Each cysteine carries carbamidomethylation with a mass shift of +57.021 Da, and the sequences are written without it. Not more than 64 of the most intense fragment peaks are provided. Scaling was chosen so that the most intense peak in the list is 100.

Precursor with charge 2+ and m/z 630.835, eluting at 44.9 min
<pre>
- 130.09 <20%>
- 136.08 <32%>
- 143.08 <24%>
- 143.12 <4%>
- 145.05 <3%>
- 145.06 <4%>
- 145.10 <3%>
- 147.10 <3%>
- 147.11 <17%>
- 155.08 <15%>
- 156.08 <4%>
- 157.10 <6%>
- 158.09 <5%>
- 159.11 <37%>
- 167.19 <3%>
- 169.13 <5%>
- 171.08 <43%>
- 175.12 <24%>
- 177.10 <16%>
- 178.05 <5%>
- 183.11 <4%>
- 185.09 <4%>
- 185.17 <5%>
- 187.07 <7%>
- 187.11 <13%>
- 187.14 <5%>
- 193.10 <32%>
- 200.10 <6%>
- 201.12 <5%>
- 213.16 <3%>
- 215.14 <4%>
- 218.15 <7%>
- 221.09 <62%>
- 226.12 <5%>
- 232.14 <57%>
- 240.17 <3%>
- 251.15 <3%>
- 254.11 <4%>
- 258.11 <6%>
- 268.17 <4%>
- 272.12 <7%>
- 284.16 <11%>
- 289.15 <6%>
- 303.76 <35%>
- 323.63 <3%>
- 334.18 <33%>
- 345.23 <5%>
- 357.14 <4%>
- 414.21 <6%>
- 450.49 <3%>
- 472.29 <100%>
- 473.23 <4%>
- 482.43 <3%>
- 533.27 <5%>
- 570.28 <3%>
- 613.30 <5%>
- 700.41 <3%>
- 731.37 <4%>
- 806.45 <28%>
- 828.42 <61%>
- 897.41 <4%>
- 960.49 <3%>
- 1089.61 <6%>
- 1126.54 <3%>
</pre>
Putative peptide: GYLVPSGDPSLR
Est. probability: 99%
Also possible: none in contention
Modifications: none; Calculated monoisotopic mass: 1259.6510 Da; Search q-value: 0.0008; Observed mass: 1259.655 Da; Order not fixed by the main ion series: G1-Y2, S6-D8, P9-L11
Peak identities:
<pre>
- 130.09 <20%> <?>
- 136.08 <32%> <immonium Y>
- 143.08 <24%> <?>
- 143.12 <4%> <?>
- 145.05 <3%> <?>
- 145.06 <4%> <int(SG)>
- 145.10 <3%> <?>
- 147.10 <3%> <?>
- 147.11 <17%> <?>
- 155.08 <15%> <?>
- 156.08 <4%> <?>
- 157.10 <6%> <int(PS-CO)>
- 158.09 <5%> <y1-NH3>
- 159.11 <37%> <?>
- 167.19 <3%> <?>
- 169.13 <5%> <?>
- 171.08 <43%> <?>
- 175.12 <24%> <y1>
- 177.10 <16%> <?>
- 178.05 <5%> <?>
- 183.11 <4%> <int(SL-H2O)>
- 185.09 <4%> <int(PS)>
- 185.17 <5%> <int(LV-CO)>
- 187.07 <7%> <?>
- 187.11 <13%> <?>
- 187.14 <5%> <?>
- 193.10 <32%> <a2>
- 200.10 <6%> <?>
- 201.12 <5%> <int(SL)>
- 213.16 <3%> <int(LV)>
- 215.14 <4%> <?>
- 218.15 <7%> <?>
- 221.09 <62%> <b2>
- 226.12 <5%> <?>
- 232.14 <57%> <?>
- 240.17 <3%> <?>
- 251.15 <3%> <?>
- 254.11 <4%> <?>
- 258.11 <6%> <?>
- 268.17 <4%> <?>
- 272.12 <7%> <?>
- 284.16 <11%> <int(VPS)>
- 289.15 <6%> <?>
- 303.76 <35%> <?>
- 323.63 <3%> <?>
- 334.18 <33%> <b3>
- 345.23 <5%> <?>
- 357.14 <4%> <int(PSGD)>
- 414.21 <6%> <?>
- 450.49 <3%> <?>
- 472.29 <100%> <y4>
- 473.23 <4%> <?>
- 482.43 <3%> <?>
- 533.27 <5%> <?>
- 570.28 <3%> <y5-NH3>
- 613.30 <5%> <?>
- 700.41 <3%> <?>
- 731.37 <4%> <y7>
- 806.45 <28%> <?>
- 828.42 <61%> <y8>
- 897.41 <4%> <?>
- 960.49 <3%> <?>
- 1089.61 <6%> <?>
- 1126.54 <3%> <?>
</pre>

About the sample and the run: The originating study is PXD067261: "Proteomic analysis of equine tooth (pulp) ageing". The sample material stems from Equus caballus. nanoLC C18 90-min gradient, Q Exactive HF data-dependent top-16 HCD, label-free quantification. Sample conditions: material: dental pulp of cheek tooth; extract: guanidine hydrochloride extract. Digestion: trypsin. MS/MS acquired on Q Exactive HF.